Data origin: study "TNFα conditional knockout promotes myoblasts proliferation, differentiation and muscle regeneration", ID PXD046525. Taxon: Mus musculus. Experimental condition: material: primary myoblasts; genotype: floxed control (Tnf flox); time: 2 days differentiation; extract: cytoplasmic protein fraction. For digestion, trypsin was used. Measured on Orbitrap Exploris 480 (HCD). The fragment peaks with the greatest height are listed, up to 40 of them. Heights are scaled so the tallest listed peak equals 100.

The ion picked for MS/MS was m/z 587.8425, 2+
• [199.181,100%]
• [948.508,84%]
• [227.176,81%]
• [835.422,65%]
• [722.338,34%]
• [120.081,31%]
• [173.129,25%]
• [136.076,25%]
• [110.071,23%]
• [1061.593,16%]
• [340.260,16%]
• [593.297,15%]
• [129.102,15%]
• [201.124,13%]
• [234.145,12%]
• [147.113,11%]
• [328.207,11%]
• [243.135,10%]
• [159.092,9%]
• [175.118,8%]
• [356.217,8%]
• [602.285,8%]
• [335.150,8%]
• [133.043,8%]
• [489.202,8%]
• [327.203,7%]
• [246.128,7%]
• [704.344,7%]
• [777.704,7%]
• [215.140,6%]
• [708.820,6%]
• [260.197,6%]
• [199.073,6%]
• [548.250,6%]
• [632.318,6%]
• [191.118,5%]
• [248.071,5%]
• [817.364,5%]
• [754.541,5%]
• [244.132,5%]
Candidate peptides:
1. ILILEMDISK | 99%
Modified residues: none
Molecular formula: C53H95N11O16S
Calculated monoisotopic mass: 1173.6679 Da
Intensity explained: 71%
Source protein: Thyroid hormone receptor interactor 11 (Trip11, B2RY51)
Location: 1448-1457
Fragment matches: 129.102 = y1-H2O, 147.113 = y1, 173.129 = int(IS-CO), 199.181 = a2, 201.124 = int(IS), 215.140 = int(LE-CO), 227.176 = b2, 234.145 = y2, 243.135 = int(LE), 340.260 = b3, 356.217 = int(ILE), 489.202 = int(LEMD), 593.297 = y5, 722.338 = y6, 835.422 = y7, 948.508 = y8, 1061.593 = y9